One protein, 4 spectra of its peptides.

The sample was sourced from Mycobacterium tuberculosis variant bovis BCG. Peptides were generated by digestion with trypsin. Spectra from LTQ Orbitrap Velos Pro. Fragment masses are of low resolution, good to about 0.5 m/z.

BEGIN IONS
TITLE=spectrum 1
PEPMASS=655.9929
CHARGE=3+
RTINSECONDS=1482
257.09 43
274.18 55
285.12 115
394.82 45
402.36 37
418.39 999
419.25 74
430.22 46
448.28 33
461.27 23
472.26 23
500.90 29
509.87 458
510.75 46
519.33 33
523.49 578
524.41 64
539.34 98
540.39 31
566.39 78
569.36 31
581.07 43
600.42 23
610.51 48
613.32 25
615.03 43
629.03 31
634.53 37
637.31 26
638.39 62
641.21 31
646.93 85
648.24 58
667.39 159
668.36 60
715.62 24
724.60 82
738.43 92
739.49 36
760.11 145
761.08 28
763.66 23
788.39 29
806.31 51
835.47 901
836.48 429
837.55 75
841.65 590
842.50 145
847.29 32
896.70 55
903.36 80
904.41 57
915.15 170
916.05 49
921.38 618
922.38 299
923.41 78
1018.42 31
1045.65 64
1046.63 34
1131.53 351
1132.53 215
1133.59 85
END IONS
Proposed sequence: HFYAESADPLPAGAHQVR, 99%
Peak labels: 274.18 y(2); 285.12 b(2); 402.36 y(3); 418.39 y(8)++; 430.22 b(3)-H2O; 448.28 b(3); 509.87 b(9)++; 519.33 b(4); 523.49 y(10)++; 539.34 y(4); 540.39 y(4) 13C; 566.39 b(10)++; 581.07 y(11)++; 648.24 b(5); 667.39 y(6); 668.36 y(6) 13C; 724.60 y(14)++; 738.43 y(7); 739.49 y(7) 13C; 760.11 y(15)++; 788.39 b(7)-H2O; 806.31 b(7); 835.47 y(8); 836.48 y(8) 13C; 841.65 y(16)++; 903.36 b(8)-H2O; 904.41 b(8)-H2O 13C; 915.15 y(17)++; 921.38 b(8); 922.38 b(8) 13C; 1018.42 b(9); 1045.65 y(10); 1046.63 y(10) 13C; 1131.53 b(10); 1132.53 b(10) 13C

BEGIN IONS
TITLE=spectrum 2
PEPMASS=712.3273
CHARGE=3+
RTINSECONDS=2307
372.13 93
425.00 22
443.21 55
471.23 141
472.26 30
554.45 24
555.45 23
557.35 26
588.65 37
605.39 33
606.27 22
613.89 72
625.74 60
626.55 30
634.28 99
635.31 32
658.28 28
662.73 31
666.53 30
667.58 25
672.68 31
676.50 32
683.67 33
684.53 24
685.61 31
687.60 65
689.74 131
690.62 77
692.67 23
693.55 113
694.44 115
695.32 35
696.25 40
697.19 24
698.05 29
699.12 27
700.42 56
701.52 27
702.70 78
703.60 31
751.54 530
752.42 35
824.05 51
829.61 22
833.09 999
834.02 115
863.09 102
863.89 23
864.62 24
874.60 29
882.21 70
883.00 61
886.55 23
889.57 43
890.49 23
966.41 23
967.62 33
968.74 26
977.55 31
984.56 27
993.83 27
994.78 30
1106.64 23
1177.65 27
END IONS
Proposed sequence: (pyro)-QMEVYAGFLEYTDHHVGR, 99%
Peak labels: 372.13 b(3); 471.23 b(4); 472.26 b(4) 13C; 557.35 y(9)++; 605.39 y(5); 613.89 y(10)++; 634.28 b(5); 635.31 b(5) 13C; 751.54 y(13)++; 833.09 y(14)++; 984.56 y(8)

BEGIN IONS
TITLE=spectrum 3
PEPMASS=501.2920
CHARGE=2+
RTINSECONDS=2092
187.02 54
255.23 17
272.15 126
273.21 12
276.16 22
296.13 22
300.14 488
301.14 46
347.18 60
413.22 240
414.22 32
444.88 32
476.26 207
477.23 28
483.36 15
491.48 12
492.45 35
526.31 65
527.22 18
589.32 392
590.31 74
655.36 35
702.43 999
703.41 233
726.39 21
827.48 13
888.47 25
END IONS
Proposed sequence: LWLIEATR, 99%
Peak labels: 272.15 a(2); 276.16 y(2); 300.14 b(2); 347.18 y(3); 413.22 b(3); 414.22 b(3) 13C; 444.88 y(7)++; 476.26 y(4); 477.23 y(4) 13C; 492.45 prec-H2O++; 526.31 b(4); 527.22 b(4) 13C; 589.32 y(5); 590.31 y(5) 13C; 655.36 b(5); 702.43 y(6); 703.41 y(6) 13C; 726.39 b(6); 827.48 b(7); 888.47 y(7)

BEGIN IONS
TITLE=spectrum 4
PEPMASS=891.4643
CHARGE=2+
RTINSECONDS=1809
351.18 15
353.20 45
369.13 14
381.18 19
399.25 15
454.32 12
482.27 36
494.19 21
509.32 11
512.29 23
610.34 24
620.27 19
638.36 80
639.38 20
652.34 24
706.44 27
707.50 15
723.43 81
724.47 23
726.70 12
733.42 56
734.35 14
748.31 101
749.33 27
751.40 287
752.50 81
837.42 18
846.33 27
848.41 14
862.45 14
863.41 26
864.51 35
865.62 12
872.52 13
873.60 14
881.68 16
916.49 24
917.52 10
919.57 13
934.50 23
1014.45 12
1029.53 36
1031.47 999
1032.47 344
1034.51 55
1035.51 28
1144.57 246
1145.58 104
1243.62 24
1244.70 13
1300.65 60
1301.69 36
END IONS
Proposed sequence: (pyro)-QKELGVIPADC(cam)QLTAR, 99%
Peak labels: 351.18 b(3)-H2O; 482.27 b(4); 610.34 a(6); 638.36 b(6); 639.38 b(6) 13C; 723.43 a(7); 733.42 b(7)-H2O; 748.31 y(6); 749.33 y(6) 13C; 751.40 b(7); 752.50 b(7) 13C; 846.33 y(7)-NH3; 863.41 y(7); 916.49 y(8)-H2O; 917.52 y(8)-H2O 13C; 934.50 y(8); 1031.47 y(9); 1032.47 y(9) 13C; 1034.51 b(10); 1035.51 b(10) 13C; 1144.57 y(10); 1145.58 y(10) 13C; 1243.62 y(11); 1244.70 y(11) 13C; 1300.65 y(12); 1301.69 y(12) 13C

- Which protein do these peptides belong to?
  Arylsulfatase AtsD (atsD, A0A2I7W4C5).

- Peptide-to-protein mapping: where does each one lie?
  QKELGVIPADCQLTAR (275-290), QMEVYAGFLEYTDHHVGR (311-328), LWLIEATR (564-571), HFYAESADPLPAGAHQVR (670-687).

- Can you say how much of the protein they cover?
  covered=60; length=787 residues; coverage=8%